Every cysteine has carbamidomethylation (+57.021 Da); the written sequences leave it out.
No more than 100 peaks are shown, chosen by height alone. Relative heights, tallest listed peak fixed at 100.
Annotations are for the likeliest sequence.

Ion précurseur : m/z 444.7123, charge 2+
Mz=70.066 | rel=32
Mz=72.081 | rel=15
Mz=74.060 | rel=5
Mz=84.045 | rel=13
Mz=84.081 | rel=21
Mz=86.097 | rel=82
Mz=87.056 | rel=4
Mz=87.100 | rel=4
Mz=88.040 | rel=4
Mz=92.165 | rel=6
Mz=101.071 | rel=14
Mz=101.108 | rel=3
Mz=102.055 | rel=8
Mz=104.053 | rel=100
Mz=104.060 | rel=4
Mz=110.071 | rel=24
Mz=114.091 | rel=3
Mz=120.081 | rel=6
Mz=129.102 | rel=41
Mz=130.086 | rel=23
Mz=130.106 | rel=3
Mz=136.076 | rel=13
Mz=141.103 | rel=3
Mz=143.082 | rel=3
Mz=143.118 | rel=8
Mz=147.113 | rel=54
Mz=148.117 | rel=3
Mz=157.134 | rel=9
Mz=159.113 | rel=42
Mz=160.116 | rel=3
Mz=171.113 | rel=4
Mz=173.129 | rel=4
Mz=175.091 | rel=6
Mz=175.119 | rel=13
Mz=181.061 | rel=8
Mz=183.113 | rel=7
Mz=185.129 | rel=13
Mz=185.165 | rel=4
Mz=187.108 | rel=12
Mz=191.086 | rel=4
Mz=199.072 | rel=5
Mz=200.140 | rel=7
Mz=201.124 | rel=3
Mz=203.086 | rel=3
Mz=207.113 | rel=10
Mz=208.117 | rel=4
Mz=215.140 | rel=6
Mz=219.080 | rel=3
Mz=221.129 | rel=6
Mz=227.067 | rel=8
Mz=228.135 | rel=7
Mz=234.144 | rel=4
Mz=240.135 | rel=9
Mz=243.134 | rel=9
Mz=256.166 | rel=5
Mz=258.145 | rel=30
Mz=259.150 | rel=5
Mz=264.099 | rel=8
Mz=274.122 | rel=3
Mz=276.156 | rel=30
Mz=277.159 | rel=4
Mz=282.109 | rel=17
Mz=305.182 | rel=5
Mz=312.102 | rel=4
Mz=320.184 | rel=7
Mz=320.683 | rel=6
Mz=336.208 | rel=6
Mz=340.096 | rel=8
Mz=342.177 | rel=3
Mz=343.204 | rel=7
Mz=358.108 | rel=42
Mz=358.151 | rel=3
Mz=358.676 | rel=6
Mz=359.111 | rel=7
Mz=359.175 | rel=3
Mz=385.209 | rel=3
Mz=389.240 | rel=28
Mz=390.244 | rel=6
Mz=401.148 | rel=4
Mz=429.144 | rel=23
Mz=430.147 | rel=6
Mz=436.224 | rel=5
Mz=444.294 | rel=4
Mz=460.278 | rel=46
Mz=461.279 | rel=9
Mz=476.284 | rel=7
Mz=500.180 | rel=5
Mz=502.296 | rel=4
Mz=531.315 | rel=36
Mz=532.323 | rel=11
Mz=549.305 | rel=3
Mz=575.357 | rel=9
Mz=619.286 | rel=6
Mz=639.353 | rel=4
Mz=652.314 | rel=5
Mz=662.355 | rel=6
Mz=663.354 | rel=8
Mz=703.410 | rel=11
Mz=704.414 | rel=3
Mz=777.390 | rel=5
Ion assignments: y1 +K 147.11 | y2 +E 276.16 | y3 +L 389.24 | y6 +QME 777.39 | b4 500.18 | y1-H2O 129.10 | y1-NH3 130.09 | y2-H2O 258.15 | a1 84.05 | imm. K-NH3 84.08 | imm. L/I 86.10 | imm. Q 101.07 | imm. K 101.11 | imm. E 102.06 | imm. M 104.05 | imm. L/I iso1 87.10 | y1-H2O iso1 130.11 | y1 iso1 148.12 | y2-H2O iso1 259.15 | y2 iso1 277.16 | y3 iso1 390.24
Match: [-17.0265]-QQMELEK (possible, 50%); else [-17.0265]-QQMEELK (unlikely, 25%)
The order of two neighbouring residues is in doubt.

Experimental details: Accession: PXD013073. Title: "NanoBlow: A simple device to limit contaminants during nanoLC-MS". The sample was prepared from Mus musculus. Recorded for this sample: material: brain tryptic digest; dose: 500 ng peptide injected. The peptides come from proteins digested with trypsin. Tandem mass spectra were obtained on Q Exactive by means of HCD fragmentation.